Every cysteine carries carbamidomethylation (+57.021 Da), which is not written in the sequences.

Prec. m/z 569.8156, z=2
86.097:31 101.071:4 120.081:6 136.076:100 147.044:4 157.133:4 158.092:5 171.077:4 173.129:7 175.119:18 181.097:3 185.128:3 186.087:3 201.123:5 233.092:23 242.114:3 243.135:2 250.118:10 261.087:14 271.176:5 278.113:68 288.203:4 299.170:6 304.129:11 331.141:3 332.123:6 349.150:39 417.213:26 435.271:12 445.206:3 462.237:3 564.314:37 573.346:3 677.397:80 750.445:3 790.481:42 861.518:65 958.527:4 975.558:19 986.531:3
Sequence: YNALIEFIR (firm)
Modifications: none
Chemical formula: C54H83N13O14
Calculated monoisotopic mass: 1137.6182 Da
Mass error: -1.4 ppm
Intensity explained: 86%
Cleavages seen: 8 of 8
Protein match: Threonine--tRNA ligase 1, cytoplasmic (TARS1, P26639)
Residues: 353-361
Protein's organism: Homo sapiens
Interpreted peaks: 175.12 y1, 288.20 y2, 435.27 y3, 564.31 y4, 677.40 y5, 790.48 y6, 861.52 y7, 975.56 y8, 278.11 b2, 349.15 b3, 462.24 b4, 158.09 y1-17, 271.18 y2-17, 958.53 y8-17, 261.09 b2-17, 331.14 b3-18, 332.12 b3-17, 445.21 b4-17, 250.12 a2, 157.13 internal AL-28, 185.13 internal AL, 186.09 internal NA, 243.14 internal IE, 299.17 internal NAL, 86.10 imm. L/I, 120.08 imm. F, 136.08 imm. Y

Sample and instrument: The sample analysed here came from Homo sapiens. Sample details: run type: fraction series; strain: Hep3B; material: cells; health: hepatocellular carcinoma; method: Q Exactive, data-dependent LC-MS/MS; fraction: fraction 14. Fragment ions were generated by HCD.